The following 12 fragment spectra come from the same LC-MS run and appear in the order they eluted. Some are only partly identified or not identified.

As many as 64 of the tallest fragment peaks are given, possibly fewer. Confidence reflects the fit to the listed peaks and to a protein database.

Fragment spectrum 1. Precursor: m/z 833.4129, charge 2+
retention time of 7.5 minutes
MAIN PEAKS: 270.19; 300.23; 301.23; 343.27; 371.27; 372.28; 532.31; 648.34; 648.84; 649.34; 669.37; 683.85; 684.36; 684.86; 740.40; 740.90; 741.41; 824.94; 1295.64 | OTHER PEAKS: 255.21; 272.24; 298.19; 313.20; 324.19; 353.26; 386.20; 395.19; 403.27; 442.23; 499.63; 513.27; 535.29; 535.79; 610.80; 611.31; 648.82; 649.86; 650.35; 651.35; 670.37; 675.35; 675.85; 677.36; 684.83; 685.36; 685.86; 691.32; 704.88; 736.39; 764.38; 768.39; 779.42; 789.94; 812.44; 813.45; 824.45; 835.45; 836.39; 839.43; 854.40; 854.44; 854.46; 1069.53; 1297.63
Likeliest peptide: SVIAPESQGQHEQQK
Reliability: high, 99%
Mods: none
Precursor error: -0.3 ppm
Backbone bonds with an ion: 10 of 14
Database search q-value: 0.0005
Precursor neutral mass: 1664.811 Da
Peptide ends: one end was not made by the enzyme
Peak assignments:
mz,ion
272.24,a3+
300.23,b3+
343.27,a4+
353.26,b4-H2O+
371.27,b4+
386.20,y3-NH3+
403.27,y3+
532.31,y4+
535.29,y9++
648.34,y11++
651.35,y5-H2O+
669.37,y5+
670.37,y5+ isotope
683.85,y12++
684.36,b7+
740.40,y13++
779.42,y6-H2O+
789.94,y14++
812.44,b8+
824.45,p-H2O++
854.46,y7+
1069.53,y9+
1295.64,y11+

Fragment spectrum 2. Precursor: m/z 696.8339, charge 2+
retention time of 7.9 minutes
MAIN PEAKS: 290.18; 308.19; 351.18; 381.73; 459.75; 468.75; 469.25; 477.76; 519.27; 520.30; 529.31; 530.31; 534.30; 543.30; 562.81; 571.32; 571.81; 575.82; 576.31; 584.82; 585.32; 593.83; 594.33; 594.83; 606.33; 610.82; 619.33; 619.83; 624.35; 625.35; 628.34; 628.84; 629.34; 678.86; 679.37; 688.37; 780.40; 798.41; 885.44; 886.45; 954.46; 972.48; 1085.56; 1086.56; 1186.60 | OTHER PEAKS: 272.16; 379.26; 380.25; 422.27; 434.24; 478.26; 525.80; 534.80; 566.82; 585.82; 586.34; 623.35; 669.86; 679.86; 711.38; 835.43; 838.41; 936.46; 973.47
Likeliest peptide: LHQGTSSSSSLTST
Reliability: high, 99%
Mods: none
Precursor error: +0.3 ppm
Backbone bonds with an ion: 8 of 13
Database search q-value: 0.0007
Precursor neutral mass: 1391.653 Da
Peptide ends: one end was not made by the enzyme
Peak assignments:
mz,ion
290.18,y3-H2O+
308.19,y3+
351.18,a3+
379.26,b3+
519.27,b5-H2O+
520.30,b5-NH3+
593.83,b12++
606.33,b6-H2O+
624.35,b6+
711.38,b7+
780.40,b8-H2O+
798.41,b8+
838.41,y9-H2O+
885.44,b9+
954.46,b10-H2O+
972.48,b10+
973.47,b10+ isotope
1085.56,b11+
1186.60,b12+

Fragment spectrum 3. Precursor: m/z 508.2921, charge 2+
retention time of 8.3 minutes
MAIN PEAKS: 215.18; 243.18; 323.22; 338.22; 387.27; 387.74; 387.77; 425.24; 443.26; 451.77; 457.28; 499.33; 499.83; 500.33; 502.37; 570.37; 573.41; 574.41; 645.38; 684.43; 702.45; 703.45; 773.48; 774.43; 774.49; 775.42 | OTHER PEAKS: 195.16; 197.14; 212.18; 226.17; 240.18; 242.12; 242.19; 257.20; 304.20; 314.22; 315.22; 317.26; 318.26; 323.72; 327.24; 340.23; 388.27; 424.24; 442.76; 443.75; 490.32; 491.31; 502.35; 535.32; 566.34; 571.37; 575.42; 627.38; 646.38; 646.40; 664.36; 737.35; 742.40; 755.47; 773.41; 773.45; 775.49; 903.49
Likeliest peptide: EIAEAK[+57.0215]IGK
Reliability: low, 55%
Competing matches: EIAEAKIGK[+57.0215] (very low, 15%)
Same sequence; the site is what is uncertain.
Precursor neutral mass: 1014.570 Da
Peak assignments (best match):
mz,ion
215.18,a2+
226.17,b2-NH3+
243.18,b2+
314.22,b3+
317.26,y3+
387.27,y7++
425.24,b4-H2O+
443.26,b4+
499.33,p-H2O++
502.37,y4+
573.41,y5+
574.41,y5+ isotope
684.43,y6-H2O+
702.45,y6+
755.47,y7-H2O+
773.48,y7+
774.43,y7+ isotope

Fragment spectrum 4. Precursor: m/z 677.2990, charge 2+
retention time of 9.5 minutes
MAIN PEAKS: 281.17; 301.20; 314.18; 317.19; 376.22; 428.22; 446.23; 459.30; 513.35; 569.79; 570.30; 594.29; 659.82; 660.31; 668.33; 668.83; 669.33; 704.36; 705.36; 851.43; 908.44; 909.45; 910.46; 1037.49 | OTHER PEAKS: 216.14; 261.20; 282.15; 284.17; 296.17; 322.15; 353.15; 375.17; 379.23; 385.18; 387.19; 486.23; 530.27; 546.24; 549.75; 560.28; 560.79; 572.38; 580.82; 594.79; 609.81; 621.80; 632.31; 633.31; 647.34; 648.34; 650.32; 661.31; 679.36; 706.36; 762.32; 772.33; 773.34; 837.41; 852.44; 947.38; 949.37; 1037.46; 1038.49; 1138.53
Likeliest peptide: NTTEGFGN[+0.9840]GVNDK
Reliability: fairly high, 90%
Mods: deamidation on N8
Precursor error: -0.7 ppm
Backbone bonds with an ion: 7 of 12
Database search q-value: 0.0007
Precursor neutral mass: 1352.583 Da
Peak assignments:
mz,ion
216.14,b2+
317.19,b3+
376.22,y3+
428.22,b4-H2O+
446.23,b4+
486.23,b5-NH3+
560.79,y11-H2O++
569.79,y11++
632.31,b6-H2O+
647.34,y6+
650.32,b6+
668.33,p-H2O++
679.36,a7+
704.36,y7+
705.36,y7+ isotope
851.43,y8+
852.44,y8+ isotope
908.44,y9+
909.45,y9+ isotope
1037.49,y10+
1038.49,y10+ isotope
1138.53,y11+

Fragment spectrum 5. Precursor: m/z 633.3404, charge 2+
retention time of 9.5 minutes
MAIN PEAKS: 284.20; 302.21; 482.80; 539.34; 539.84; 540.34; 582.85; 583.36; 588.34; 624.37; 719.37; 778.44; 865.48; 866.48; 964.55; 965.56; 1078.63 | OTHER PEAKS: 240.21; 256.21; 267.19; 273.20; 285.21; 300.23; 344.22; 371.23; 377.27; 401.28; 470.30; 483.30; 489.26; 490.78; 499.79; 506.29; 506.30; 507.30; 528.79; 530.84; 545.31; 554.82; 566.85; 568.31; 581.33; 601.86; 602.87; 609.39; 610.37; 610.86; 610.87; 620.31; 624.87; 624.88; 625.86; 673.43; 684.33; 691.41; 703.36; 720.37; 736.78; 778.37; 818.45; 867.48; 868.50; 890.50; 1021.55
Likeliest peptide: TSIVSSK[+57.0215]EMVK
Reliability: medium, 70%
Precursor neutral mass: 1264.666 Da
Peak assignments:
mz,ion
284.20,b3-H2O+
302.21,b3+
377.27,y3+
401.28,b4+
470.30,b5-H2O+
482.80,y8++
489.26,y4-NH3+
506.30,y4+
539.34,y9++
582.85,y10++
624.37,p-H2O++
673.43,y5-H2O+
691.41,y5+
778.44,y6+
865.48,y7+
866.48,y7+ isotope
964.55,y8+

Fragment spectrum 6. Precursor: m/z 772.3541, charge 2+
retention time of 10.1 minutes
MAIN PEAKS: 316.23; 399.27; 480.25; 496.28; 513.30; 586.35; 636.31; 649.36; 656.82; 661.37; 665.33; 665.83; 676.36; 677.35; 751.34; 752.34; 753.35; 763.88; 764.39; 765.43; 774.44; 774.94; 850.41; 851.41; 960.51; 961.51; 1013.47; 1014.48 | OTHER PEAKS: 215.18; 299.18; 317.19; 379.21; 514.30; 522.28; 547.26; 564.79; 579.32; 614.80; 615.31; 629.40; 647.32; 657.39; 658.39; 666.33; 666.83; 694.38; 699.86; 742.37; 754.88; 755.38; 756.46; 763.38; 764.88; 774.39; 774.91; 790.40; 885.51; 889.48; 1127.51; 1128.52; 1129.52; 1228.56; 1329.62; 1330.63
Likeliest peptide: TITTNYVDNNC[+57.0215]TK
Reliability: high, 99%
Mods: carbamidomethylation on C11
Precursor error: -3.1 ppm
Backbone bonds with an ion: 8 of 12
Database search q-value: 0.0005
Precursor neutral mass: 1542.694 Da
Peptide ends: one end was not made by the enzyme
Peak assignments:
mz,ion
215.18,b2+
299.18,b3-NH3+
316.23,b3+
399.27,b4-H2O+
513.30,b5-H2O+
522.28,y4+
614.80,y10++
636.31,y5+
665.33,y11++
676.36,b6-H2O+
677.35,b6-NH3+
694.38,b6+
751.34,y6+
752.34,y6+ isotope
763.38,p-H2O++
850.41,y7+
851.41,y7+ isotope
1013.47,y8+
1014.48,y8+ isotope
1127.51,y9+
1228.56,y10+
1329.62,y11+
1330.63,y11+ isotope

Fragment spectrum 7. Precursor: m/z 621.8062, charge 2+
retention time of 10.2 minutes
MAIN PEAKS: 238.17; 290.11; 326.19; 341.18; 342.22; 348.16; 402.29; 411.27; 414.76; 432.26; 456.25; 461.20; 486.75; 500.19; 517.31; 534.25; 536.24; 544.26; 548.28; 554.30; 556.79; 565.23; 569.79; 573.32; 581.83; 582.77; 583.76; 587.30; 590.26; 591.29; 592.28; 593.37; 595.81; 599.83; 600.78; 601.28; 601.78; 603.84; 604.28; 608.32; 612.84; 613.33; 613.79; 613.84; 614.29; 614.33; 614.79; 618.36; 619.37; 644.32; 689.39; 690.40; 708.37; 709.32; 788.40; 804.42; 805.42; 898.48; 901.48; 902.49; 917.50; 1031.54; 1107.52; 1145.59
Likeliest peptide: PNNLDATDINR
Reliability: high, 99%
Mods: none
Precursor error: -1.8 ppm
Backbone bonds with an ion: 8 of 10
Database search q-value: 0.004
Precursor neutral mass: 1241.598 Da
Peak assignments:
mz,ion
326.19,b3+
402.29,y3+
411.27,a4+
517.31,y4+
536.24,b5-H2O+
554.30,b5+
573.32,y10++
608.32,b6-NH3+
612.84,p-H2O++
613.79,p-NH3++
618.36,y5+
619.37,y5+ isotope
689.39,y6+
708.37,b7-H2O+
804.42,y7+
917.50,y8+
1031.54,y9+
1145.59,y10+

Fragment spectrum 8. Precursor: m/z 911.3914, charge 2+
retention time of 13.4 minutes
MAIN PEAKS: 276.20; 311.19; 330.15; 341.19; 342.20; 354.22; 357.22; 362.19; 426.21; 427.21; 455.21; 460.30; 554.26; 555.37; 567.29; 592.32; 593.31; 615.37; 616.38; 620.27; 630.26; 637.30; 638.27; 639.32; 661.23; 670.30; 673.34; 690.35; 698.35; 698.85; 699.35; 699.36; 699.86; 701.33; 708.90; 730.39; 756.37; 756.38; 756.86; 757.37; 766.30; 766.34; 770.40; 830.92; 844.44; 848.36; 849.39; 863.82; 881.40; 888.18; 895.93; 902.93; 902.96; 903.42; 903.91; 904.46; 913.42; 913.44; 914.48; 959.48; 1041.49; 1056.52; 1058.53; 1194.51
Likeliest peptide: FYDPDQPN[+0.9840]NDPIEEK
Reliability: medium, 80%
Competing matches: FYDPDQPNN[+0.9840]DPIEEK (very low, 15%)
Same sequence; the site is what is uncertain.
Precursor neutral mass: 1820.768 Da
Peak assignments (best match):
mz,ion
276.20,y2+
311.19,b2+
426.21,b3+
427.21,b3+ isotope
615.37,y5+
620.27,b5-H2O+
638.27,b5+
639.32,b5+ isotope
698.85,y12++
730.39,y6+
756.37,y13++
766.34,b6+
844.44,y7+
959.48,y8+
1056.52,y9+

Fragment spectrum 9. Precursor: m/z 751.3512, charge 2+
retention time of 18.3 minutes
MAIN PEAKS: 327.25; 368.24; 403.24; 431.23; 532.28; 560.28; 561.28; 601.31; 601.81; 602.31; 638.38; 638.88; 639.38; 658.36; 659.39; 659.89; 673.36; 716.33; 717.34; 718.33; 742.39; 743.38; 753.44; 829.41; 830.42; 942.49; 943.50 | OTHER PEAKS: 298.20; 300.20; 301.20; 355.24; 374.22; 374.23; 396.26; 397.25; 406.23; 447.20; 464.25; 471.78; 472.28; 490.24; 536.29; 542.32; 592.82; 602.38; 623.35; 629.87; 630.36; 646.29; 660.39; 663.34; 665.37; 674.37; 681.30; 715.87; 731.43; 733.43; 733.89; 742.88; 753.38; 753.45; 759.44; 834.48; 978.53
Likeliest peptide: ADIMELLN[+0.9840]HSDSR
Reliability: fairly high, 95%
Mods: deamidation on N8
Precursor error: -0.0 ppm
Backbone bonds with an ion: 9 of 12
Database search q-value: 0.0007
Precursor neutral mass: 1500.688 Da
Peak assignments:
mz,ion
300.20,b3+
403.24,a4+
431.23,b4+
447.20,y4-NH3+
464.25,y4+
471.78,y8++
532.28,a5+
536.29,y9++
542.32,b5-H2O+
560.28,b5+
561.28,b5+ isotope
601.31,y5+
601.81,y10++
658.36,y11++
673.36,b6+
674.37,b6+ isotope
715.87,y12++
716.33,y6+
717.34,y6+ isotope
742.39,p-H2O++
829.41,y7+
942.49,y8+

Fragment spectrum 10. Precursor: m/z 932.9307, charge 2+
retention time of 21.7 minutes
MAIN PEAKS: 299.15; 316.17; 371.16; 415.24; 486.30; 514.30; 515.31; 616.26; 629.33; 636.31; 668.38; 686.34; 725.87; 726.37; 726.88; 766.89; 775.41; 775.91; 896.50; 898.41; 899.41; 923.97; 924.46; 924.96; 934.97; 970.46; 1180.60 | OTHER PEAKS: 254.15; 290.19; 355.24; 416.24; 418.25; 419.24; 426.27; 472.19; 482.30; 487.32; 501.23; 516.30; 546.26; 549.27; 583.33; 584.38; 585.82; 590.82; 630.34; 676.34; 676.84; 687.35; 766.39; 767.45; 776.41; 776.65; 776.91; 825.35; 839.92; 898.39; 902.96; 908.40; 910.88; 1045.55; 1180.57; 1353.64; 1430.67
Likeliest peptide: WEVVN[+0.9840]GPLAFDSMENR
Reliability: fairly high, 85%
Mods: deamidation on N5
Precursor error: +0.4 ppm
Backbone bonds with an ion: 11 of 15
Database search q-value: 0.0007
Precursor neutral mass: 1863.847 Da
Peak assignments:
mz,ion
299.15,b2-NH3+
316.17,b2+
415.24,b3+
416.24,b3+ isotope
418.25,y3+
486.30,a4+
514.30,b4+
515.31,b4+ isotope
549.27,y4+
629.33,b5+
630.34,b5+ isotope
636.31,y5+
668.38,b6-H2O+
676.34,y12++
686.34,b6+
725.87,y13++
766.39,b7-NH3+
775.41,y14++
839.92,y15++
896.50,b8+
898.41,y7+
923.97,p-H2O++
1430.67,b13-NH3+

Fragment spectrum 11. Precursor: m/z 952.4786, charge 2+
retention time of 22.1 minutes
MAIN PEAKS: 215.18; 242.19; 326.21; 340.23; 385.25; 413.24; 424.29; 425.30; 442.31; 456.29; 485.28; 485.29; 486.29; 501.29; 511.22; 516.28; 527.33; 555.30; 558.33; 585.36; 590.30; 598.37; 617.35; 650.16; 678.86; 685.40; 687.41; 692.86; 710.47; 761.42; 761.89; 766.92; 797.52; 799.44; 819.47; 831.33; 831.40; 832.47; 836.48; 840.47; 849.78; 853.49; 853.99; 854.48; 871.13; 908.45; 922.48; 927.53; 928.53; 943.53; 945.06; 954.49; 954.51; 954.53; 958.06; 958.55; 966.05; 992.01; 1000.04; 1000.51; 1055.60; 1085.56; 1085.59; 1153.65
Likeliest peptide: LQISDYQQLESIYFR picked at isotope +1
Reliability: low, 60%
Competing matches: LQISDYQ[+0.9840]QLESIYFR (very low, 25%)
A deamidated peptide is hard to tell from a heavier isotope of the unmodified one.
Precursor neutral mass: 1902.943 Da (M+1 peak)
Peak assignments (best match):
mz,ion
242.19,b2+
424.29,b4-H2O+
425.30,b4-NH3+
442.31,b4+
485.29,y3+
486.29,y3+ isotope
598.37,y4+
685.40,y5+
831.33,b7-NH3+ or y13++
927.53,y7+
958.55,b8-H2O+
1055.60,y8+

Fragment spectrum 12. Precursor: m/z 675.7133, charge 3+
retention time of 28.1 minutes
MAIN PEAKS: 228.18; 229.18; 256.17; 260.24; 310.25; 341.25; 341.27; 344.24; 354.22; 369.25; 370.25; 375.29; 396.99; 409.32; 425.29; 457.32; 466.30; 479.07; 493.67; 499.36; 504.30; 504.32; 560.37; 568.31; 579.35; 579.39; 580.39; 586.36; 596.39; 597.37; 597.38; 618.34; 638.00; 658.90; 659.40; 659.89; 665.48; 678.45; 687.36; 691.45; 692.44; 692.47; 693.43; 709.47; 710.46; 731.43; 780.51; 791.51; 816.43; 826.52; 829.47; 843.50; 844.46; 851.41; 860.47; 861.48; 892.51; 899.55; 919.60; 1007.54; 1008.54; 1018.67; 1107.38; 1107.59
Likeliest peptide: LNIPTGIPLVFELDENLK
Reliability: fairly high, 90%
Mods: none
Precursor error: -0.7 ppm
Backbone bonds with an ion: 11 of 17
Precursor neutral mass: 2024.118 Da
Peak assignments:
mz,ion
228.18,b2+
260.24,y2+
341.25,b3+
504.30,y8++
579.39,b6-NH3+
596.39,b6+
597.37,b6+ isotope
618.34,y5+
658.90,y11++
691.45,b7-H2O+
692.47,b7-NH3+
709.47,b7+
731.43,y6+
826.52,b15++
860.47,y7+
861.48,y7+ isotope
899.55,y16++
919.60,b9+
1007.54,y8+
1008.54,y8+ isotope
1018.67,b10+

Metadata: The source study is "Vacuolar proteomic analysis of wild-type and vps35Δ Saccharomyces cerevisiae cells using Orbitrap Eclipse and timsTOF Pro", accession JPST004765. The sample was prepared from Saccharomyces cerevisiae. Vacuoles isolated from stationary-phase yeast cells; label-free LC-MS/MS acquired on Orbitrap Eclipse and timsTOF Pro for cross-validation. Sample details: strain: BY4741; material: isolated vacuoles; genotype: vps35 deletion; time: stationary phase. Digestion of the proteins employed trypsin. MS2 resolution: low (0.5 m/z tolerance).